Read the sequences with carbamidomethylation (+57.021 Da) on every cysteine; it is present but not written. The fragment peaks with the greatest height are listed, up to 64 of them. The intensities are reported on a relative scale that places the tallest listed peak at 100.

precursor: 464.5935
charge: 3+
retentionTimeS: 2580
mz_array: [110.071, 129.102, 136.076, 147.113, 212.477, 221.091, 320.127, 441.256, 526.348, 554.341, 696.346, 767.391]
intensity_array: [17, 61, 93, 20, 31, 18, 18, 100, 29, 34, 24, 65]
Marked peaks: 147.113 = y(1) +K, 696.346 = y(6), 767.391 = y(7) +A, 441.256 = b(4), 554.341 = b(5) +I, 129.102 = y(1)-H2O, 526.348 = a(5), 136.076 = immonium Y
Sequence: VRGQIAASDYLAK (confidence 0.90)
Mods: none
Formula: C61H102N18O19
Error: +1.3 ppm
Cleavages seen: 5 of 12
Stretches of unproven order: V1-Q4, S8-A12

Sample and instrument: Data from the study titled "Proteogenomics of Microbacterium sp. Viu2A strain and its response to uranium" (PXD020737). Material from Microbacterium sp. was analysed. Sample conditions: strain: Viu2A. Enzyme: trypsin. These spectra were measured on Q Exactive HF.